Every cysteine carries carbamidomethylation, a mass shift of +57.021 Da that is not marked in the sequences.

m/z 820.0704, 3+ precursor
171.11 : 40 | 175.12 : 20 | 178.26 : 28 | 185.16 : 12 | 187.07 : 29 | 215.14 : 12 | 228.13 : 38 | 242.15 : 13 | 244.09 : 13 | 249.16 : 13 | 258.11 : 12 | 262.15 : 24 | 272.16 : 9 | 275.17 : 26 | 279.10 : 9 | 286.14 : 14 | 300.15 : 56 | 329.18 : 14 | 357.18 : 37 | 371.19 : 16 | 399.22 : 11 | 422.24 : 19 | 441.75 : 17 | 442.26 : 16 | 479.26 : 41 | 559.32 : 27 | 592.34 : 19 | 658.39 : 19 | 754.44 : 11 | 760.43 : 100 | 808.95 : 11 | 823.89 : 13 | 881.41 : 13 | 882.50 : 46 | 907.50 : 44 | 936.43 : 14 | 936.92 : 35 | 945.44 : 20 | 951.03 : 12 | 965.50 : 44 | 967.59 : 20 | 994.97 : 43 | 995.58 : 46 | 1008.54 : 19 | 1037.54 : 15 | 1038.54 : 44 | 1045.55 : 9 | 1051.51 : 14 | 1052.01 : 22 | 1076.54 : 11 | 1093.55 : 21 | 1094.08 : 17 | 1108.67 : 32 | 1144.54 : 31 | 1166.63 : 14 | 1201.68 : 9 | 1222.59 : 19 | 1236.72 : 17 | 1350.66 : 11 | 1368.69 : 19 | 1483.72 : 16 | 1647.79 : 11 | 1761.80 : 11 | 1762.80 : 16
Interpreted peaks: 275.17: y3 +GAK, 422.24: y4 +F, 479.26: y5 +G, 592.34: y6 +L, 760.43: y8 +PA, 907.50: y9 +F, 1038.54: y10 +M, 1166.63: y11 +K, 1368.69: y13 +SD, 1483.72: y14 +D, 823.89: y15^2 +Y, 1761.80: y16 +D, 881.41: y16^2, 945.44: y17^2 +Q, 994.97: y18^2 +V, 1051.51: y19^2 +I, 1144.54: y21^2 +GE, 171.11: b2 +AV, 228.13: b3 +G, 357.18: b4 +E, 936.43: y17-18^2, 936.92: y17-17^2, 329.18: a4, 187.07: int GE, 242.15: int ALG, 244.09: int QD, 279.10: int DY, 286.14: int VGE, 300.15: int GEI, 399.22: int VGEI, 1052.01: y19^2+i, 1762.80: y16+i
Candidate: AVGEIVQDYDSDKMFPALGFGAK, probability 0.99
Mods: none
Chemical formula: C111H168N26O35S
Calculated monoisotopic mass: 2457.1886 Da
Error: +0.3 ppm
Backbone bonds with an ion: 17 of 22
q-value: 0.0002
Protein: Copine-8 (CPNE8, Q86YQ8)
Position in protein: 346-368
Taxon: Homo sapiens
Observed mass: 2457.189 Da
Residues whose order the peaks leave open: A1-V2, S11-D12, P16-A17, G21-K23

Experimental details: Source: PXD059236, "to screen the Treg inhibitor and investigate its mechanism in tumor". The sample was sourced from Homo sapiens. Conditions of this sample: strain: HEK293T expressing RUNX1-Clu-Myc; genotype: overexpression of RUNX1-Clu-Myc; treatment: MG132 then Lanatoside C; dose: MG132 5 µM; time: MG132 1 h, then Lanatoside C 6 h. The peptides come from proteins digested with trypsin. MS/MS on Orbitrap Fusion Lumos, fragmentation by HCD.